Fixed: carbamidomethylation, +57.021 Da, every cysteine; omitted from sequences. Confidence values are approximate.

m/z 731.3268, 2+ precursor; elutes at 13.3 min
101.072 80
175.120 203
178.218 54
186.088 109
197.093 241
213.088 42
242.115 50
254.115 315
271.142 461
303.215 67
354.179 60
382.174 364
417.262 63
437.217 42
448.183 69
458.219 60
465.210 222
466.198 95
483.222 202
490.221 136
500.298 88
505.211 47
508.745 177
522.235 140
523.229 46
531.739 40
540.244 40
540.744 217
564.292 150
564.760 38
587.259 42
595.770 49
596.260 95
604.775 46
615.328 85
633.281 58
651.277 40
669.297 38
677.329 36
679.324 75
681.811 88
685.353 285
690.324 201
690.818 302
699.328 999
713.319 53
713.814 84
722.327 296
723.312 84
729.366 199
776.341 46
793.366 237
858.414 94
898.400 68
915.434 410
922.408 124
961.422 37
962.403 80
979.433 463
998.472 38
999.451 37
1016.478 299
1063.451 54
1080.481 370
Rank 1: VD[Dehydrated]GQTGENDM[Oxidation]NKR, probability 85%
Modified residues: dehydration on D2 and oxidation on M10
Formula: C56H92N20O24S
Calculated mass: 1460.6314 Da
Precursor error: +5.2 ppm
Cleavages seen: 11 of 12
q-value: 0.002
Order taken from the database: V1-D2
Interpreted peaks: immonium Q = 101.072; y1 = 175.120; internal GQ = 186.088; b2 = 197.093; b3 = 254.115; y2 = 303.215; a4 = 354.179; b4 = 382.174; y3 = 417.262; y8-CH4SO++ = 458.219; b5-H2O = 465.210; b5-NH3 = 466.198; b5 = 483.222; y8++ = 490.221; y4-CH4SO = 500.298; internal DM[Oxidation]NK = 505.211; y9-CH4SO++ = 508.745; b6-H2O = 522.235; y9-H2O++ = 531.739; b6 = 540.244; y9++ = 540.744; y4 = 564.292; y10-H2O++ = 595.770; y10-NH3++ = 596.260; y10++ = 604.775; y5-CH4SO = 615.328; y11++ = 633.281; b7-H2O = 651.277; y5 = 679.324; precursor-CH4SO++ = 699.328; precursor-H2O++ = 722.327; y6-CH4SO = 729.366; y6-NH3 = 776.341; y6 = 793.366; y7-CH4SO = 858.414; y8-CH4SO = 915.434; y7 = 922.408; y8-H2O = 961.422; y8-NH3 = 962.403; y8 = 979.433; y9-CH4SO = 1016.478; y9-NH3 = 1063.451; y9 = 1080.481

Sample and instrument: The sample: run type: standard; material: synthetic tryptic peptide pool. The instrument was Orbitrap Fusion ETD, and the fragmentation method was HCD. The peptides are synthetic standards.